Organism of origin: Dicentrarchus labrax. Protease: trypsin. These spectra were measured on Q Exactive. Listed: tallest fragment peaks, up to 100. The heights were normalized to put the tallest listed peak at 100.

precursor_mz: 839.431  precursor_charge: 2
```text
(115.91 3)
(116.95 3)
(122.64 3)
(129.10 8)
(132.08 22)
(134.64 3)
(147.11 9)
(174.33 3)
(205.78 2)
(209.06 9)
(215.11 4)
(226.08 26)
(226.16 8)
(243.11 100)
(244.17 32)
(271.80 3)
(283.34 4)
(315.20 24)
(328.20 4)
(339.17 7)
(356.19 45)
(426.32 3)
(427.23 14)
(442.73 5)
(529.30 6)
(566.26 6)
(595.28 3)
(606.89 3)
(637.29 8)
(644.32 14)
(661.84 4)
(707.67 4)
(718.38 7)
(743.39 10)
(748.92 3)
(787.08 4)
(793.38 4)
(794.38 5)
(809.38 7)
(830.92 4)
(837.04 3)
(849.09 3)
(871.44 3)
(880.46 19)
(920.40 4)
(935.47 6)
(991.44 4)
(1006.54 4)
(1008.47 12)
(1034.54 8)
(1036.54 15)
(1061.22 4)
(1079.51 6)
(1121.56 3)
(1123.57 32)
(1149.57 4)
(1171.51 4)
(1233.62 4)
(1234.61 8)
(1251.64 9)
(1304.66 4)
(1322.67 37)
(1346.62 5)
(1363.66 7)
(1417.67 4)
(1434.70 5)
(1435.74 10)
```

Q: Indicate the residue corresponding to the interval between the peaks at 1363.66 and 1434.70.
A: A residue mass of 71.04, that of alanine (A), matches the observed gap of 71.04.

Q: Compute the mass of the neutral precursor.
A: Using (m/z − 1.00728) × 2, the mass is 1676.847 Da.

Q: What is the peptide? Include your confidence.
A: {"NQIAQSGVHVDVDAPK": "99%"}

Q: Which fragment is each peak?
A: 129.10 is y1-H2O, 147.11 is y1, 215.11 is a2, 226.08 is b2-NH3, 226.16 is y2-H2O, 243.11 is b2, 244.17 is y2, 315.20 is y3, 328.20 is a3, 339.17 is b3-NH3, 356.19 is b3, 427.23 is b4, 529.30 is y5, 644.32 is y6, 661.84 is y13 2+, 718.38 is y14 2+, 743.39 is y7, 830.92 is prec-NH3 2+, 880.46 is y8, 935.47 is b9, 1034.54 is b10, 1036.54 is y10, 1123.57 is y11, 1149.57 is b11, 1233.62 is y12-H2O, 1234.61 is y12-NH3, 1251.64 is y12, 1304.66 is y13-H2O, 1322.67 is y13, 1346.62 is b13-NH3, 1363.66 is b13, 1417.67 is b14-NH3, 1434.70 is b14

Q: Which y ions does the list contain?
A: y1, y2, y3, y5, y6, y7, y8, y10, y11, y12, y13 and y14.

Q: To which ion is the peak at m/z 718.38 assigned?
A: It is y14 2+ at m/z 718.38: the last 14 residues (IAQSGVHVDVDAPK), charge 2+.

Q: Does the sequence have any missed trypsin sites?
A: Zero.

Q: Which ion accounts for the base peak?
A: The peak at m/z 243.11 is b2: the first 2 residues (NQ), charge 1+.